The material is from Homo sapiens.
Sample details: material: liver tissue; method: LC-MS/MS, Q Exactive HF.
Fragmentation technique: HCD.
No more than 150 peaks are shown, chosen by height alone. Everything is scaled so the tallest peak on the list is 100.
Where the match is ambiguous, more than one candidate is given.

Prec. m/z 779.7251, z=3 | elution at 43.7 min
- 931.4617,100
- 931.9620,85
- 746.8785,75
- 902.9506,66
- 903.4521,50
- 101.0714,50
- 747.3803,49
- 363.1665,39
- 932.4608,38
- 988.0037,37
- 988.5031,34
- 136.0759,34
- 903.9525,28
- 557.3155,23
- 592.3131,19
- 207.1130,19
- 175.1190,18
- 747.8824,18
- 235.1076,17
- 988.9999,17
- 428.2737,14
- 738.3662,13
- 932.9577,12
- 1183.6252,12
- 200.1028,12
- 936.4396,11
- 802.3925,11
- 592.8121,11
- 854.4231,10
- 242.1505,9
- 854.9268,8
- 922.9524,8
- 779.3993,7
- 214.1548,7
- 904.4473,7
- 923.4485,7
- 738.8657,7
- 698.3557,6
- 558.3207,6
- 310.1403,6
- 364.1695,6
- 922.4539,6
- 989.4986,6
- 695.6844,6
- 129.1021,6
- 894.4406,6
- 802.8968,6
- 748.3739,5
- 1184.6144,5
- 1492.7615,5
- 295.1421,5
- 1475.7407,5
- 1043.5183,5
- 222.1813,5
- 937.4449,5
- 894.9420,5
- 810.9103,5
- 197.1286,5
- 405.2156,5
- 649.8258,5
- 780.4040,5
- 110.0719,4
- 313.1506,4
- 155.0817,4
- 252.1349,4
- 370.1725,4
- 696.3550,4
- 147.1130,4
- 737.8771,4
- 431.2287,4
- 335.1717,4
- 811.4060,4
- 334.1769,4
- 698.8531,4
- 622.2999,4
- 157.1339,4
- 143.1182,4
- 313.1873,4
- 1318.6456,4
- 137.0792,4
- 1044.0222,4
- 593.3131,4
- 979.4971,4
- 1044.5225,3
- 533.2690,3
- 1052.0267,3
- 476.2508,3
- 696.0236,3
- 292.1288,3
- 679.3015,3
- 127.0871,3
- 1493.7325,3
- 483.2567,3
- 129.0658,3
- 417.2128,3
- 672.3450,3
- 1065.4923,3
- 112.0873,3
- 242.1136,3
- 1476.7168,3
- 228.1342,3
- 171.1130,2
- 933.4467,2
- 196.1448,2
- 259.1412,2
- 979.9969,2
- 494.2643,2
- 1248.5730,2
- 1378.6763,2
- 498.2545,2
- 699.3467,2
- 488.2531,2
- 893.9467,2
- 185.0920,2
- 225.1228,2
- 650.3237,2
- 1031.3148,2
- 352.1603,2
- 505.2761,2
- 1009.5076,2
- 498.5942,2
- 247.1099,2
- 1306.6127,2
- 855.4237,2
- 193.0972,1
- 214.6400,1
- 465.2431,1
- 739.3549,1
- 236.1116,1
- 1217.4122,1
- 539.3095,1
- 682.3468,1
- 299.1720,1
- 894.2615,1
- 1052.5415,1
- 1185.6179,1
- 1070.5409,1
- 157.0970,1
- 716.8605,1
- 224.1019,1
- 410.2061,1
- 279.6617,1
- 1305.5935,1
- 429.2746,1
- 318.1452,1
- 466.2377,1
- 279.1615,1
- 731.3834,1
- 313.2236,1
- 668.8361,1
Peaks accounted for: 175.1190 = y1, 428.2737 = y3, 214.6400 = y3^2, 557.3155 = y4, 279.1615 = y4^2, 672.3450 = y5, 1070.5409 = y9, 1183.6252 = y10, 592.3131 = y10^2, 649.8258 = y11^2, 698.3557 = y12^2, 1492.7615 = y13, 746.8785 = y13^2, 810.9103 = y14^2, 854.4231 = y15^2, 902.9506 = y16^2, 931.4617 = y17^2, 988.0037 = y18^2, 1052.0267 = y19^2, 235.1076 = b2, 363.1665 = b3, 476.2508 = b4, 533.2690 = b5, 539.3095 = y4-H2O, 1378.6763 = y12-NH3, 737.8771 = y13-H2O^2, 738.3662 = y13-NH3^2, 802.3925 = y14-NH3^2, 893.9467 = y16-H2O^2, 894.4406 = y16-NH3^2, 922.4539 = y17-H2O^2, 922.9524 = y17-NH3^2, 979.4971 = y18-NH3^2, 1043.5183 = y19-NH3^2, 207.1130 = a2, 335.1717 = a3, 505.2761 = a5, 127.0871 = GP-CO internal, 143.1182 = LG-CO internal, 155.0817 = GP internal, 157.0970 = PS-CO internal, 171.1130 = LG internal, 185.0920 = PS internal, 200.1028 = AQ internal, 214.1548 = QL-CO internal, 224.1019 = GPS-H2O internal, 242.1136 = GPS internal, 242.1505 = QL internal, 295.1421 = PSQ-H2O internal, 299.1720 = QLG internal, 310.1403 = PPD internal, 313.1506 = PSQ internal, 313.1873 = AQL internal, 370.1725 = GPSQ internal, 410.2061 = PSQP internal, 494.2643 = PPDLA internal, 101.0714 = Imm-Q, 112.0873 = Imm-R-NH3, 136.0759 = Imm-Y, 137.0792 = Imm-Y iso1, 236.1116 = b2 iso1, 364.1695 = b3 iso1, 429.2746 = y3 iso1, 558.3207 = y4 iso1, 592.8121 = y10^2 iso1, 593.3131 = y10^2 iso2, 650.3237 = y11^2 iso1, 698.8531 = y12^2 iso1, 738.8657 = y13-NH3^2 iso1, 747.3803 = y13^2 iso1, 747.8824 = y13^2 iso2, 802.8968 = y14-NH3^2 iso1, 811.4060 = y14^2 iso1, 854.9268 = y15^2 iso1, 855.4237 = y15^2 iso2, 894.9420 = y16-NH3^2 iso1, 903.4521 = y16^2 iso1, 903.9525 = y16^2 iso2, 904.4473 = y16^2 iso3, 923.4485 = y17-NH3^2 iso1, 931.9620 = y17^2 iso1, 932.4608 = y17^2 iso2, 932.9577 = y17^2 iso3, 979.9969 = y18-NH3^2 iso1, 988.5031 = y18^2 iso1, 988.9999 = y18^2 iso2, 989.4986 = y18^2 iso3, 1044.0222 = y19-NH3^2 iso1, 1044.5225 = y19-NH3^2 iso2
Rank 1: YAQLGPSQPPDLAQAQDEPRR, confident, 99%
Modified residues: none | Intensity explained: 86% | Source protein: Transcriptional activator protein Pur-alpha (PURA, Q00577) | Protein positions: 121-141 | Organism: Homo sapiens | Measured neutral mass: 2336.153 Da